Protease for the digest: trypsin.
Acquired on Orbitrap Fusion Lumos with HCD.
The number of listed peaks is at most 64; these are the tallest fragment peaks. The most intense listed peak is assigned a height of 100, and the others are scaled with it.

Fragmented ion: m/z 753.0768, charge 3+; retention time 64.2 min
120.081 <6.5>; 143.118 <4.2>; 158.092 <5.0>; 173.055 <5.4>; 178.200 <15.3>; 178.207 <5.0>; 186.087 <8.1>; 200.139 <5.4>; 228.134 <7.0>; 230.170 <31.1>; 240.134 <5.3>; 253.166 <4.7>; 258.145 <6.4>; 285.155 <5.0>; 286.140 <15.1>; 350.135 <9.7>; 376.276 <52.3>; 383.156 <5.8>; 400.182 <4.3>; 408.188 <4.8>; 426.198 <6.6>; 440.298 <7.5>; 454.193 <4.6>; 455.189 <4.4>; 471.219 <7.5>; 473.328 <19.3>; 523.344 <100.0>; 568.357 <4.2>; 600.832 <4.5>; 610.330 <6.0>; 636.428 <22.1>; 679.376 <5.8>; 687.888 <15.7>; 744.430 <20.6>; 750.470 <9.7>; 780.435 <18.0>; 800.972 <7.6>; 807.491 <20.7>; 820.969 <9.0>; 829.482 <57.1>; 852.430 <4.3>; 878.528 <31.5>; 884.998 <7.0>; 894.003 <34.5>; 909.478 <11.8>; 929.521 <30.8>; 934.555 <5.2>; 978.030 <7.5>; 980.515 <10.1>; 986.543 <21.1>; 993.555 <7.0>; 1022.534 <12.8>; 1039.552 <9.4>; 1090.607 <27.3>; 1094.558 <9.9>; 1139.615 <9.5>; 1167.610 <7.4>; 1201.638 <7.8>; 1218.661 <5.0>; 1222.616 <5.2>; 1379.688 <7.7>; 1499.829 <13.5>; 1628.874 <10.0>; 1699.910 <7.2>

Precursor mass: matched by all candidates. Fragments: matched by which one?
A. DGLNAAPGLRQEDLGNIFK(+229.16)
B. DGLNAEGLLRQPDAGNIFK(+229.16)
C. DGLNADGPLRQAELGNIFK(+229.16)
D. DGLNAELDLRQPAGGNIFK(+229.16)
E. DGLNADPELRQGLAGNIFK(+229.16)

Candidate B.

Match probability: 99%
Annotation:
120.08 → immonium F
158.09 → int NA-CO
173.06 → b2
186.09 → int NA
200.14 → int LN-CO
228.13 → int LN
230.17 → tag ion
258.15 → a3
285.16 → int GLN
286.14 → b3
376.28 → y1
383.16 → b4-NH3
400.18 → b4
440.30 → int GLLR
454.19 → b5-NH3
455.19 → int PDAGN
471.22 → b5
523.34 → y2
600.83 → y9-H2O 2+
636.43 → y3
679.38 → y10-NH3 2+
687.89 → y10 2+
744.43 → y11 2+
750.47 → y4
800.97 → y12 2+
807.49 → y5
820.97 → y13-NH3 2+
829.48 → y13 2+
878.53 → y6
885.00 → y14-H2O 2+
894.00 → y14 2+
929.52 → y15 2+
978.03 → y16-NH3 2+
986.54 → y16 2+
993.56 → y7
1022.53 → b10-NH3
1039.55 → b10
1090.61 → y8
1139.62 → a11
1167.61 → b11
1201.64 → y9-NH3
1218.66 → y9
1379.69 → b13